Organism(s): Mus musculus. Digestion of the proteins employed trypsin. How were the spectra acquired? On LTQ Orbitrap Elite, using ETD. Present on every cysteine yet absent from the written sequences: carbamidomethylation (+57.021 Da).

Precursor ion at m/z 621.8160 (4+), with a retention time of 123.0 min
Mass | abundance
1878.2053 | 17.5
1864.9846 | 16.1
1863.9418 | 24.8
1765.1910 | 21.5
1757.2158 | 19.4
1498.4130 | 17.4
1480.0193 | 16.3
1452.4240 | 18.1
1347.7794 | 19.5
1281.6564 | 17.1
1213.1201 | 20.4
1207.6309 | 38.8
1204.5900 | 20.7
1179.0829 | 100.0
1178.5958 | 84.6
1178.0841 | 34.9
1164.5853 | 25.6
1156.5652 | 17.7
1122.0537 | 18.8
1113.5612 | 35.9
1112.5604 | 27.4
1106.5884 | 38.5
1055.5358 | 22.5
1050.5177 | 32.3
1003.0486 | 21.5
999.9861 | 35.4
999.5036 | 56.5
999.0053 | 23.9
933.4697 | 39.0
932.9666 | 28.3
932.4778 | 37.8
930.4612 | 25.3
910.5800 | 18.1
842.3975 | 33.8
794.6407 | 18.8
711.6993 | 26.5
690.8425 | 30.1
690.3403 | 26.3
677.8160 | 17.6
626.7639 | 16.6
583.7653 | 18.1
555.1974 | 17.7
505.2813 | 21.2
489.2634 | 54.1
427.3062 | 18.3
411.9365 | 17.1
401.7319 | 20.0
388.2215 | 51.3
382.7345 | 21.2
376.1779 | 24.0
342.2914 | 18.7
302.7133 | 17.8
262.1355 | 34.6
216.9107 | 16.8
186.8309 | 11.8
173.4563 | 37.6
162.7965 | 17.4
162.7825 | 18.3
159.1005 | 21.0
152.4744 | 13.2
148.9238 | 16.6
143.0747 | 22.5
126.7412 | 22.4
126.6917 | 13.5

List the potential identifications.
- IEQQYQSVLTLWHESHINMK, probability 0.99

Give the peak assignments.
262.1355: z2 | 376.1779: z3 | 388.2215: c3 | 489.2634: z4 | 505.2813: y4 | 690.3403: z11²⁺ | 690.8425: z11²⁺ isotope | 842.3975: z7 | 930.4612: c15²⁺ | 999.0053: c16²⁺ | 999.5036: c16²⁺ isotope | 1055.5358: c17²⁺ | 1106.5884: c9 | 1112.5604: c18²⁺ | 1113.5612: z18²⁺ | 1178.0841: c19²⁺ | 1178.5958: c19²⁺ isotope | 1207.6309: c10

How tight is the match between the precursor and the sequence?
Taking 621.8140 as the calculated m/z, the error equals +3.3 ppm.

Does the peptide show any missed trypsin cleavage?
Count: 0.